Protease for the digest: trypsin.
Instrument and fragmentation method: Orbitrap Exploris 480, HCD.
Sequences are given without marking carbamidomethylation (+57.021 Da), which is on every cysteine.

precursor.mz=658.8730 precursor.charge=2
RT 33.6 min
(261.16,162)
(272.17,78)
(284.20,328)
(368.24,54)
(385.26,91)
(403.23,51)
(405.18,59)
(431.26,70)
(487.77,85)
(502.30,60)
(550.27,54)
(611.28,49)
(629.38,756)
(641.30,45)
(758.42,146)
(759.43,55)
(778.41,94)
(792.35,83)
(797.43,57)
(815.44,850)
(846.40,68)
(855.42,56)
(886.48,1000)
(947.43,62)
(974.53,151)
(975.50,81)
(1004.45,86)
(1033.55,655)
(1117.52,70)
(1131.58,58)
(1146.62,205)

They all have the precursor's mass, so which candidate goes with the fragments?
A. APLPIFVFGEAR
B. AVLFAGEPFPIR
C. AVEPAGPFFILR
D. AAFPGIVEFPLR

B, peptide AVLFAGEPFPIR.

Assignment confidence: high, 99%
Assigned peaks: 886.48 is y8, 815.44 is y7, 629.38 is y5, 1033.55 is y9, 284.20 is b3, 1146.62 is y10, 261.16 is int(LF), 758.42 is y6, 385.26 is y3, 431.26 is b4, 502.30 is b5, 405.18 is int(FAGE), 797.43 is y7-H2O